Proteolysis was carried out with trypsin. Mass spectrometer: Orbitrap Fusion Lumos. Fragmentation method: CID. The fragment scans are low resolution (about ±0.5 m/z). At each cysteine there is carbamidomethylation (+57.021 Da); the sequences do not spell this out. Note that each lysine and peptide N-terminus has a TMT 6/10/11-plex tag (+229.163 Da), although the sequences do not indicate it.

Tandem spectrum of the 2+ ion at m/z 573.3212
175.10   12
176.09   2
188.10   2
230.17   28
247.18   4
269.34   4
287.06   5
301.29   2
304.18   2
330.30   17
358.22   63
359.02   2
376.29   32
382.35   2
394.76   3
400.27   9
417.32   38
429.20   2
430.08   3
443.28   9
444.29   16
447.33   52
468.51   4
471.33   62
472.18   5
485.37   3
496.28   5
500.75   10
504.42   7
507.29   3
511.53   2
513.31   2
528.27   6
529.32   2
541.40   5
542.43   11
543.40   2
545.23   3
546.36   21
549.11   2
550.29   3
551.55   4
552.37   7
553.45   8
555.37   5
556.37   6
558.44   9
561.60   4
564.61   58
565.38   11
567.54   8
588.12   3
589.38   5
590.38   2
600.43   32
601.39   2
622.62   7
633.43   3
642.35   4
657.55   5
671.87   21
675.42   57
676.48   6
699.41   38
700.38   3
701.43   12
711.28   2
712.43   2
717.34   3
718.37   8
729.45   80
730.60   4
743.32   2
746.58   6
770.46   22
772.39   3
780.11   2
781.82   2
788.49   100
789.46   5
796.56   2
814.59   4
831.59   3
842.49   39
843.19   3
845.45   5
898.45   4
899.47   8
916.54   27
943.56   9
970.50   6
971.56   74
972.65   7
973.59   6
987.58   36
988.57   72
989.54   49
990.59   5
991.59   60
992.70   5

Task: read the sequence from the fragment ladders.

Precursor (2+) at m/z 573.3212: neutral mass 1144.628 Da.

y ladder, read from the C-terminal end, beginning with water plus a proton (19.018):
y1 175.10: +156.08 = R
y2 304.18: +129.08 = E
y3 417.32: +113.14 = L/I
y4 546.36: +129.04 = E
y5 675.42: +129.06 = E
y6 788.49: +113.07 = L/I
Beyond the last y ion, up to the whole peptide (MH+): 357.15 = Q with the terminal +229.16

b series, read from the N-terminus, starting from a proton (1.007):
b1 358.22: +357.21 = Q with the terminal +229.16
b2 471.33: +113.11 = L/I
b3 600.43: +129.10 = E
b4 729.45: +129.02 = E
b5 842.49: +113.04 = L/I
b6 971.56: +129.07 = E
Delta mass, final b ion to full peptide (MH+ minus water): 156.06 = R

The peptide that matches is QLEELER, with a calculated mass of 1144.629 Da. Telling L from I takes more than these masses.

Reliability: 0.90
Other contenders: QIEEIER, 0.10
Marked peaks (best match):
175.10	y1
304.18	y2
330.30	a1
358.22	b1
359.02	b1+i
400.27	y3-NH3
417.32	y3
443.28	a2
471.33	b2
472.18	b2+i
546.36	y4
564.61	precursor-H2O^2
600.43	b3
601.39	b3+i
675.42	y5
676.48	y5+i
701.43	a4
729.45	b4
730.60	b4+i
770.46	y6-H2O
788.49	y6
789.46	y6+i
814.59	a5
842.49	b5
943.56	a6
971.56	b6
972.65	b6+i